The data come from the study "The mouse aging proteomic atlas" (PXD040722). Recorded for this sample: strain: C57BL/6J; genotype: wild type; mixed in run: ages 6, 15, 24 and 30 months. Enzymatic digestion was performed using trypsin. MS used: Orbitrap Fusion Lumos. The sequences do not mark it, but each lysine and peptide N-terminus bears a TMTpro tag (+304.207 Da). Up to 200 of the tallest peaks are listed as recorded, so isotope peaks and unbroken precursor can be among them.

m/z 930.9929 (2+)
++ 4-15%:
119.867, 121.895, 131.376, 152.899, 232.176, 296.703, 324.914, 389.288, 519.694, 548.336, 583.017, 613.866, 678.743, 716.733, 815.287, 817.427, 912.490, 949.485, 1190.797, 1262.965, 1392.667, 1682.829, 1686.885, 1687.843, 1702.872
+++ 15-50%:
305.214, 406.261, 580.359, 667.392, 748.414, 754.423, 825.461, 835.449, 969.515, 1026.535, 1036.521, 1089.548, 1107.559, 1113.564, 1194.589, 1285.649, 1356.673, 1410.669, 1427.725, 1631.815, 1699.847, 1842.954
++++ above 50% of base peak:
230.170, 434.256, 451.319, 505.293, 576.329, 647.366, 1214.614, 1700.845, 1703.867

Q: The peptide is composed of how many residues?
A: A total of 14 residues.

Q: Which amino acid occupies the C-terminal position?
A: Lysine (K).

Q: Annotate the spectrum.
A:
451.319  y1
580.359  y2
667.392  y3
754.423  y4
825.461  y5
912.490  y6
969.515  y7
1026.535  y8
1113.564  y9
1214.614  y10
1285.649  y11
1427.725  y13
434.256  b1
505.293  b2
576.329  b3
647.366  b4
748.414  b5
835.449  b6
949.485  b8
1036.521  b9
1107.559  b10
1194.589  b11
1410.669  b13
817.427  b6-H2O
1089.548  b10-H2O
406.261  a1
548.336  a3
305.214  cleaved tag

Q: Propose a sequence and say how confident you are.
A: EAAATSGGSASSEK - 99%

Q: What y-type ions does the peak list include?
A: y1, y2, y3, y4, y5, y6, y7, y8, y9, y10, y11 and y13.

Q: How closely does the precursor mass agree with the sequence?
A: Calculated m/z 930.9934 implies an error of -0.5 ppm.

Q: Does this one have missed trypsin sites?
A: None were missed.

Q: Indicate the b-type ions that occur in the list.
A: b1, b2, b3, b4, b5, b6, b8, b9, b10, b11 and b13.